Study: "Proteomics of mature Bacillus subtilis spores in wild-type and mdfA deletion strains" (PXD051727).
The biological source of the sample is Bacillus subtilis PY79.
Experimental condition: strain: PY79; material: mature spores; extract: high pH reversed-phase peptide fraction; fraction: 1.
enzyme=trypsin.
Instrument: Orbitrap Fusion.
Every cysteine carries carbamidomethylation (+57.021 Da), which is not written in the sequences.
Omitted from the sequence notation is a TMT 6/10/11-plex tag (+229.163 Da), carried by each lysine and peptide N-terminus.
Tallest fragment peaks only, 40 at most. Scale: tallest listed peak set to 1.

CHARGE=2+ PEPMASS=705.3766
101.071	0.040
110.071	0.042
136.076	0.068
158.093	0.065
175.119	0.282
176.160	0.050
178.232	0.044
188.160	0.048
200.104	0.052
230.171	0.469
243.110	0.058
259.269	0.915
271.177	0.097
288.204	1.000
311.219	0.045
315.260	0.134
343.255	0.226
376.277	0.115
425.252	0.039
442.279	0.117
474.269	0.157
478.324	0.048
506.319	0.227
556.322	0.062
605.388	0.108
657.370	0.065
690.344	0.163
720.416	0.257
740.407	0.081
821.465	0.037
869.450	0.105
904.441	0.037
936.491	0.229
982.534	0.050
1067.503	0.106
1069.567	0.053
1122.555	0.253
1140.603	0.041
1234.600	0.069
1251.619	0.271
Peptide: LYVDTDADLR
Conf.: 99%
Alternative assignments: -
Modified residues: only the fixed ones
Molecular formula: C59[13C]4H101N14[15N]O21
Precursor error: -1.0 ppm
Matched intensity: 63%
Bond coverage: 8 of 9
Protein match: Uridine kinase (udk, O32033)
Residues: 129-138
Taxon: Bacillus subtilis
Residues whose order the peaks leave open: A7-D8
Peak annotations: 175.12 = y1 | 288.20 = y2 | 474.27 = y4 | 690.34 = y6 | 904.44 = y8 | 1067.50 = y9 | 343.26 = b1 | 506.32 = b2 | 605.39 = b3 | 720.42 = b4 | 821.47 = b5 | 936.49 = b6 | 1122.56 = b8 | 158.09 = y1-NH3 | 271.18 = y2-NH3 | 315.26 = a1 | 478.32 = a2 | 136.08 = imm. Y | 230.17 = intact tag